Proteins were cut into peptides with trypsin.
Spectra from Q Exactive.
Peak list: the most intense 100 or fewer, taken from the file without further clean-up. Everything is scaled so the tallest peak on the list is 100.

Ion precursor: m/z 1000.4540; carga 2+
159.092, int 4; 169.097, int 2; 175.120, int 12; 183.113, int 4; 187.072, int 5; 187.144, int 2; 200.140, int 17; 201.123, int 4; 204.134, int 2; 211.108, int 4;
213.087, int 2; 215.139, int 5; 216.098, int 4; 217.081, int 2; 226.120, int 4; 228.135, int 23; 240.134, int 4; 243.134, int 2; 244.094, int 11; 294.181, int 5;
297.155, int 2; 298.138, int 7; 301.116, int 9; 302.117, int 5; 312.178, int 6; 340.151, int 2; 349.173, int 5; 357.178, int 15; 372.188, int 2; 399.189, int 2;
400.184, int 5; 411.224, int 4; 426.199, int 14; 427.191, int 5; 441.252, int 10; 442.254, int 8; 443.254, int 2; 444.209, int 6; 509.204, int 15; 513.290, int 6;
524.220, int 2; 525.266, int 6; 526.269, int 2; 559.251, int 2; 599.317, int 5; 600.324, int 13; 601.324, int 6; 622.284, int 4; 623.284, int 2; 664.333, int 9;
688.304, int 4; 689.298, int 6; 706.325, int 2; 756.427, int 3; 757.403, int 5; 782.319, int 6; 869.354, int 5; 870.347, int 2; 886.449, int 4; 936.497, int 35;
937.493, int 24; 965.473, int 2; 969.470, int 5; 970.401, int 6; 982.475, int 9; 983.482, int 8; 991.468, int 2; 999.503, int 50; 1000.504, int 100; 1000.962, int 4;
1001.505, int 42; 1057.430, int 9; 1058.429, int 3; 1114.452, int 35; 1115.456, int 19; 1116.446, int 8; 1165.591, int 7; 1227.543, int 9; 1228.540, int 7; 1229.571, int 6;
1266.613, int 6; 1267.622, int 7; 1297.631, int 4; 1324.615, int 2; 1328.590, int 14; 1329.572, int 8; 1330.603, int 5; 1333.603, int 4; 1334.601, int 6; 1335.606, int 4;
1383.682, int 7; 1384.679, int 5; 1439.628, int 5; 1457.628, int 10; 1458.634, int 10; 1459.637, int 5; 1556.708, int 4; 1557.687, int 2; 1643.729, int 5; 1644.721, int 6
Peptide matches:
* NLESVETLGSTSC(+57.02)IC(+57.02)SDK - high, 99%
Mods: carbamidomethylation on C13 and carbamidomethylation on C15; Elemental formula: C79H134N22O34S2; Theoretical neutral mass: 1998.8874 Da
Assigned peaks: a2 at 200.140, b2-NH3 at 211.108, b2 at 228.135, b3-NH3 at 340.151, y3 at 349.173, b3 at 357.178, b4-H2O at 426.199, internal VETL at 443.254, b4 at 444.209, y4 at 509.204, b5-H2O at 525.266, b5-H2O isotope at 526.269, y5 at 622.284, y5 isotope at 623.284, y6 at 782.319, y7 at 869.354, b8 at 886.449, y8 at 970.401, y9 at 1057.430, y9 isotope at 1058.429, y10 at 1114.452, y10 isotope at 1115.456, y11 at 1227.543, y11 isotope at 1228.540, y12 at 1328.590, y13-H2O at 1439.628, y13 at 1457.628, y13 isotope at 1458.634, y13 2nd isotope at 1459.637, y14 at 1556.708, y15 at 1643.729, y15 isotope at 1644.721